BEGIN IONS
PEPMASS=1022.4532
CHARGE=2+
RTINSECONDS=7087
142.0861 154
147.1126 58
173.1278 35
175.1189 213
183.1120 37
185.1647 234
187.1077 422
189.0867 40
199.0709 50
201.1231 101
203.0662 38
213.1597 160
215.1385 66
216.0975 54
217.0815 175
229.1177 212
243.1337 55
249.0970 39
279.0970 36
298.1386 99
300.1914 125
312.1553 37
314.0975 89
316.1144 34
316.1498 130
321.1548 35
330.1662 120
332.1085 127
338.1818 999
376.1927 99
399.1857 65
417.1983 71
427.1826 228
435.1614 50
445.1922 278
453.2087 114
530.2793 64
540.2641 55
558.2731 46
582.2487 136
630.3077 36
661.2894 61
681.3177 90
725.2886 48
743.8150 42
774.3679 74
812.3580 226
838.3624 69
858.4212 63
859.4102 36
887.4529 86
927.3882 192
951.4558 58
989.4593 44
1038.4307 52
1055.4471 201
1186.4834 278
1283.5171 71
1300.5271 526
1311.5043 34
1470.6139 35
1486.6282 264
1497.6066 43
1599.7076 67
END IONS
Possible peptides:
  LDSELK(+58.01)NMQDMVEDYR (75%)
  other (25%)
Neutral mass: 2042.892 Da
Ions assigned: y_2 at 338.1818; y_10 at 1300.5271; b_4 at 445.1922; y_9 at 1186.4834; y_11 at 1486.6282; b_4-18 at 427.1826; y_6 at 812.3580; y_1 at 175.1189; b_2 at 229.1177; y_8 at 1055.4471; y_7 at 927.3882; SE internal at 217.0815; y_4 at 582.2487; b_3 at 316.1498; DSE internal at 332.1085; LK(+58.01) internal at 300.1914; SEL internal at 330.1662; y_3 at 453.2087; a_2 at 201.1231; b_3-18 at 298.1386; y_5 at 681.3177; DSE-18 internal at 314.0975; a_4 at 417.1983; y_12 at 1599.7076; EL-28 internal at 215.1385; a_5 at 530.2793; b_7 at 858.4212; b_5-18 at 540.2641; EL internal at 243.1337; SE-18 internal at 199.0709; b_5 at 558.2731; b_8 at 989.4593; y_11^2+ at 743.8150; SE-28 internal at 189.0867; DS internal at 203.0662; SEL-18 internal at 312.1553; DY internal at 279.0970; y_2-17 at 321.1548

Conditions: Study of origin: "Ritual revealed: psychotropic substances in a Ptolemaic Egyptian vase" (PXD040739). Recorded for this sample: material: archaeological vase residue (pulverized pottery); extract: SDS digest with trypsin (S-Trap). Digestion of the proteins employed trypsin. The instrument was Q Exactive Plus, and the fragmentation method was HCD.